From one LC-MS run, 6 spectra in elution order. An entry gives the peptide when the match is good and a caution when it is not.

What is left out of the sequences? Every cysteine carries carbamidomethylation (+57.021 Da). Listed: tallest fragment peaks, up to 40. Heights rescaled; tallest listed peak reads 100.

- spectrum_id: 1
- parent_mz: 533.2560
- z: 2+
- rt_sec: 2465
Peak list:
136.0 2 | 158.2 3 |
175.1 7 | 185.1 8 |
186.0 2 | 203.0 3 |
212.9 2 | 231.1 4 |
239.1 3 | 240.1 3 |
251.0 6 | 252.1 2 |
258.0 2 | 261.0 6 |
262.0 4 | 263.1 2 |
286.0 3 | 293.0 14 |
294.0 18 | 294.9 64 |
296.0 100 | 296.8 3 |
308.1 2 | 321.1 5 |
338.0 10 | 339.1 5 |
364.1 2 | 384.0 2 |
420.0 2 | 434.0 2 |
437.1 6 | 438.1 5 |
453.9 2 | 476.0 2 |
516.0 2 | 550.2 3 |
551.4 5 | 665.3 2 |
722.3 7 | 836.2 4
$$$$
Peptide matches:
#1 DDNGNLVYR, probability 0.90
Calculated monoisotopic mass: 1064.4887 Da
Matched intensity: 14%
Backbone bonds with an ion: 5 of 8
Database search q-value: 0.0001
Source protein: Uncharacterized protein ORF125 (ORF125, F1D1E8)
Fragment assignments: 175.1 [y_1], 338.0 [y_2], 437.1 [y_3], 550.2 [y_4], 231.1 [b_2], 516.0 [b_5], 321.1 [y_2-NH3], 212.9 [b_2-H2O], 384.0 [b_4-H2O], 203.0 [a_2], 136.0 [immonium Y]

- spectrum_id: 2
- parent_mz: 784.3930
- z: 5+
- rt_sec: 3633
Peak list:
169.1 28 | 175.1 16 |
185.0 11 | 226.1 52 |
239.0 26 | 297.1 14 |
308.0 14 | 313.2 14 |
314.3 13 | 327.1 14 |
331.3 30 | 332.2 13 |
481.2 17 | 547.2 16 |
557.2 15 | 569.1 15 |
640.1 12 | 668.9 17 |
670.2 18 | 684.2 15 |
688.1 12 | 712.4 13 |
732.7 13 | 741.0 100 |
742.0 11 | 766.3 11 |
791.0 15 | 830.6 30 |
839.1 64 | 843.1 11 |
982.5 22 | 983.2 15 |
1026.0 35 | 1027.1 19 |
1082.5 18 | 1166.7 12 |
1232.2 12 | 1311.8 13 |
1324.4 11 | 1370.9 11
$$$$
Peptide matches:
#1 AATTTFLAPQPSPQASGQISGETPVGSGGTSTTKEEDRR, probability 0.90
Calculated monoisotopic mass: 3916.9039 Da
Matched intensity: 54%
Backbone bonds with an ion: 8 of 38
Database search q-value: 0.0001
Source protein: Uncharacterized protein ORF78 (ORF78, F1D1A0)
Fragment assignments: 175.1 [y_1], 331.3 [y_2], 668.9 [y_12²⁺], 712.4 [y_13²⁺], 741.0 [y_14²⁺], 839.1 [y_16²⁺], 982.5 [y_19²⁺], 1026.0 [y_20²⁺], 313.2 [y_2-H2O], 557.2 [y_4-H2O], 830.6 [y_25-H2O³⁺], 226.1 [b_3-H2O], 327.1 [b_4-H2O], 1082.5 [y_21²⁺ or b_11-NH3]

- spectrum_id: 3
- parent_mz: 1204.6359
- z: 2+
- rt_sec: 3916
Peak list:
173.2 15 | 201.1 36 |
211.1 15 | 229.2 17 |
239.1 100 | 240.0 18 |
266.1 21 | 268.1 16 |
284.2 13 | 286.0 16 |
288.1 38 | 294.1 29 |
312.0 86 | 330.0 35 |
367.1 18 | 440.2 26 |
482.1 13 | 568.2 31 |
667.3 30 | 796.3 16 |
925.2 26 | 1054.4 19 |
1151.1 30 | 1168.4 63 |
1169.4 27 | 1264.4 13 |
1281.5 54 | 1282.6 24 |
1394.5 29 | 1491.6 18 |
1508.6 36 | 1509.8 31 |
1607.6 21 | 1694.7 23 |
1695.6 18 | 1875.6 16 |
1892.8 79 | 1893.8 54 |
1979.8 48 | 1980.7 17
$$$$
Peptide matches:
#1 EVTVSPTSVNLINEEEVGAHKR, probability 0.99
Calculated monoisotopic mass: 2407.2343 Da
Matched intensity: 68%
Backbone bonds with an ion: 15 of 21
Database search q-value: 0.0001
Source protein: Uncharacterized protein ORF94 (ORF94, F1D1B6)
Fragment assignments: 440.2 [y_3], 568.2 [y_5], 667.3 [y_6], 796.3 [y_7], 925.2 [y_8], 1054.4 [y_9], 1168.4 [y_10], 1281.5 [y_11], 1394.5 [y_12], 1508.6 [y_13], 1607.6 [y_14], 1694.7 [y_15], 1892.8 [y_17], 1979.8 [y_18], 330.0 [b_3], 286.0 [y_2-NH3], 1264.4 [y_11-NH3], 1491.6 [y_13-NH3], 312.0 [b_3-H2O], 201.1 [a_2], 1169.4 [y_10+i], 1282.6 [y_11+i], 1695.6 [y_15+i], 1893.8 [y_17+i], 1980.7 [y_18+i]

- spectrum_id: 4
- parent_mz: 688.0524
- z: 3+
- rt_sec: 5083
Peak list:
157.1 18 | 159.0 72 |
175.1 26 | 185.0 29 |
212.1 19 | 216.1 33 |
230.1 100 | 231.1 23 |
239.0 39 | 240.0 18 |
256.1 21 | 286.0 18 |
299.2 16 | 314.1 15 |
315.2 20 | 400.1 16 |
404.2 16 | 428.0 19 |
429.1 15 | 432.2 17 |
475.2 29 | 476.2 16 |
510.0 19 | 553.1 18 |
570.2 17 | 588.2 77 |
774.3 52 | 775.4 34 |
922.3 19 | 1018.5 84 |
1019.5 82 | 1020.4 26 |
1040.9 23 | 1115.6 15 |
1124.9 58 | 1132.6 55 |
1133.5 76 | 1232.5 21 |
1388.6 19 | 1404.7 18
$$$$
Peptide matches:
#1 TGAINTTTAVNPFSVLATKR, probability 0.90
Calculated monoisotopic mass: 2061.1219 Da
Matched intensity: 48%
Backbone bonds with an ion: 9 of 19
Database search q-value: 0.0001
Source protein: Putative major head protein (ORF122, F1D1E5)
Fragment assignments: 175.1 [y_1], 404.2 [y_3], 475.2 [y_4], 588.2 [y_5], 774.3 [y_7], 1018.5 [y_9], 510.0 [y_9²⁺], 1132.6 [y_10], 159.0 [b_2], 230.1 [b_3], 157.1 [y_1-H2O], 286.0 [y_2-NH3], 570.2 [y_5-H2O], 212.1 [b_3-H2O], 315.2 [a_4]

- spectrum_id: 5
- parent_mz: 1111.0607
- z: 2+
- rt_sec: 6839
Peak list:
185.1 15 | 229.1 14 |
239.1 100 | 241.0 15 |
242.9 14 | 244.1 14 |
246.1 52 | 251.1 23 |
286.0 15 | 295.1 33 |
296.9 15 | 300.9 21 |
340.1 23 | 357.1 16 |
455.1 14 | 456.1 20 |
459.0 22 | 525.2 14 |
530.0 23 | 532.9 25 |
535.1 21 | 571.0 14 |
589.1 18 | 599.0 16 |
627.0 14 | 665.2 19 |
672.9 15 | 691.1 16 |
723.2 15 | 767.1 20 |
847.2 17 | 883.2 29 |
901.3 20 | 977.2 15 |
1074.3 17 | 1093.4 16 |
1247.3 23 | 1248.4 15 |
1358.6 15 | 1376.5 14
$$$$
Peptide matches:
#1 DTTGTGLSLQSSVSGIQDIDAR, probability 0.60
Fragment assignments: 246.1 [y_2], 589.1 [y_5], 532.9 [b_6], 456.1 [y_4-H2O], 571.0 [y_5-H2O], 357.1 [b_4-H2O], 1247.3 [y_12 or b_13]

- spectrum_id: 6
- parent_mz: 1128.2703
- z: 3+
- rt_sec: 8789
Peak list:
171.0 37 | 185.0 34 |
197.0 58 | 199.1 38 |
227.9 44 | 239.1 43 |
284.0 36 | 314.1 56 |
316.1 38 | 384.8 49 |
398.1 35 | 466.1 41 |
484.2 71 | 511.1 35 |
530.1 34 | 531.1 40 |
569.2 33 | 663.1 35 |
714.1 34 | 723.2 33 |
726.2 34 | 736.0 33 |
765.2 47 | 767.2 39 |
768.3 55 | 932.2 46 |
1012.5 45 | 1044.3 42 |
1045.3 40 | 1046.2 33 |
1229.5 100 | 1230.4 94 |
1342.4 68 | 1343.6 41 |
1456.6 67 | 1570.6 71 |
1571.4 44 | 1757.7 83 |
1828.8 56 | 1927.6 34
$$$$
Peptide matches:
#1 VASSALSTLTVLTDPVAADDLLGKLYEAEYTR, probability 0.90
Calculated monoisotopic mass: 3381.7555 Da
Matched intensity: 43%
Backbone bonds with an ion: 8 of 31
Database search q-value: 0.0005
Source protein: Conserved structural protein (ORF84, F1D1A6)
Fragment assignments: 768.3 [y_6], 384.8 [y_6²⁺], 1044.3 [y_8], 1229.5 [y_10], 1342.4 [y_11], 1570.6 [y_13], 1012.5 [y_18²⁺], 171.0 [b_2], 1456.6 [b_15], 398.1 [b_5-H2O], 511.1 [b_6-H2O], 466.1 [y_7²⁺ or b_10²⁺], 1230.4 [y_10+i], 1343.6 [y_11+i], 1571.4 [y_13+i]

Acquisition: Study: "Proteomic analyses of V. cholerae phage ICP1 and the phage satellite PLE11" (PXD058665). Species listed for the study: Vibrio cholerae O1 biovar El Tor str. N16961 and Vibrio phage ICP1_2006_E. Experimental condition: strain: ICP1_2006_Dha_E deltaCRISPR deltacas2-3; material: purified ICP1 virions; genotype: PLE-negative host; treatment: infection with ICP1_2006_Dha_E deltaCRISPR deltacas2-3 at MOI 2.5. Protein digestion was performed with trypsin. Instrument: Orbitrap Fusion Lumos; fragmentation: HCD. Expect fragment mass errors of up to 0.5 m/z.